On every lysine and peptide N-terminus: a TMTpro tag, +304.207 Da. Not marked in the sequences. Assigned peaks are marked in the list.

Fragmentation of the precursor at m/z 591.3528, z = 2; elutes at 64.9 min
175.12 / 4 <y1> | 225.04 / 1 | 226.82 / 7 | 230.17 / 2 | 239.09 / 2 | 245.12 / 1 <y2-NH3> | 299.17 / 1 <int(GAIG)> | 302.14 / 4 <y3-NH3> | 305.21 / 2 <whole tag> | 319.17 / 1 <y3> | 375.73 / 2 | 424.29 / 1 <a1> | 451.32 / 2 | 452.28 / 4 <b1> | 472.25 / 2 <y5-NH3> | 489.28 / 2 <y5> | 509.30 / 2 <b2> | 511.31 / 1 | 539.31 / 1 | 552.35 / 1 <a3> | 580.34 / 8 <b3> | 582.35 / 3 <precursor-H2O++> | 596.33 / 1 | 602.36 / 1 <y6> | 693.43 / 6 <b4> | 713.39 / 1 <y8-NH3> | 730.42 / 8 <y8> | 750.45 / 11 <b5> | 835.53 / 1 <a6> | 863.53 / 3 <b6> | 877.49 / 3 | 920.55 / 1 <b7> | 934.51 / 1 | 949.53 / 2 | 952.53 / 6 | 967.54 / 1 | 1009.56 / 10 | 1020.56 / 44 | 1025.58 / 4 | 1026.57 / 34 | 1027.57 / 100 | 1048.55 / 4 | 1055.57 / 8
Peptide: FGAIGIGSR (prob. 0.99)
Calculated mass: 1180.6889 Da
Precursor mass error: +1.8 ppm
Share of listed intensity explained: 23%
Bond coverage: 8 of 8
Order not shown by the fragments: none

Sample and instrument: Proteins were subjected to digestion with trypsin. The instrument in this experiment was Orbitrap Fusion Lumos.